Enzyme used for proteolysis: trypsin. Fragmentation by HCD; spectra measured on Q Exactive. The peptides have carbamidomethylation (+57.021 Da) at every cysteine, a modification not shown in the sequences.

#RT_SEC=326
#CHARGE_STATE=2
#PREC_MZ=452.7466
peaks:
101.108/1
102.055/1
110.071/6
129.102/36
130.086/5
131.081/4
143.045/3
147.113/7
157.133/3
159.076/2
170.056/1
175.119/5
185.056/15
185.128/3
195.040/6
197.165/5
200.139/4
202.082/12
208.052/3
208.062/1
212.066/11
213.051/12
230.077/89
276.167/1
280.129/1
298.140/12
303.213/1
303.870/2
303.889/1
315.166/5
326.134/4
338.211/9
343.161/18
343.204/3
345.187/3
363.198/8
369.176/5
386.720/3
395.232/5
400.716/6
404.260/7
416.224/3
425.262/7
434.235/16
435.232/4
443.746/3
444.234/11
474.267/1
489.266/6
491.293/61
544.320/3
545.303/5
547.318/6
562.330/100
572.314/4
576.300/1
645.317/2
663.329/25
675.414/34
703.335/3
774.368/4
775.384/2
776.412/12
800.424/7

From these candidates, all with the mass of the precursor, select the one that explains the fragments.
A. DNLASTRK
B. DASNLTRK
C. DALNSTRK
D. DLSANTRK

Candidate A: DNLASTRK.

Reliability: 99%
Identified fragments: {"101.11": "immonium K", "129.10": "y1-H2O", "130.09": "y1-NH3", "131.08": "internal AS-CO", "147.11": "y1", "157.13": "internal LA-CO", "159.08": "internal AS", "185.13": "internal LA", "202.08": "a2", "212.07": "b2-H2O", "213.05": "b2-NH3", "230.08": "b2", "303.21": "y2", "315.17": "a3", "326.13": "b3-NH3", "338.21": "y6²⁺", "343.16": "b3", "345.19": "internal STR", "386.72": "y7-NH3²⁺", "395.23": "y7²⁺", "404.26": "y3", "416.22": "internal ASTR", "444.23": "precursor-NH3²⁺", "474.27": "y4-NH3", "491.29": "y4", "544.32": "y5-H2O", "545.30": "y5-NH3", "562.33": "y5", "675.41": "y6"}